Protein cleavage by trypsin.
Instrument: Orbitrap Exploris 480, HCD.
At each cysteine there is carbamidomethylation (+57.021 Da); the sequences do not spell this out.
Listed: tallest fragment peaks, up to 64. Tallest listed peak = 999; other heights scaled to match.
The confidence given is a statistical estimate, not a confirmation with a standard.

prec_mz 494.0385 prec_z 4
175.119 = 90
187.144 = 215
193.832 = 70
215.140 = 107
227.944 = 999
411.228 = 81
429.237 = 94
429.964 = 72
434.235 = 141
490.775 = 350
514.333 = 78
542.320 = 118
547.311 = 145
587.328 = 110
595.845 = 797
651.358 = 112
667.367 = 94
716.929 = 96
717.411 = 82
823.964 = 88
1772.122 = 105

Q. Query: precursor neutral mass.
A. 1972.125 Da, which is the difference m/z − 1.00728 multiplied by 4.

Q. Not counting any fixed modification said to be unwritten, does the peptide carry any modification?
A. Negative.

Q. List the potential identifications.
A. {"TLIDVLQPLIAEHQARR": "99%"}

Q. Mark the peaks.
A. 175.12 [y1+]; 187.14 [a2+]; 215.14 [b2+]; 434.24 [y7++]; 490.78 [y8++]; 542.32 [b5+]; 547.31 [y9++]; 587.33 [y10-NH3++]; 595.85 [y10++]; 651.36 [y11-NH3++]

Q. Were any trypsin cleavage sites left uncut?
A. Yes, 1: after R16.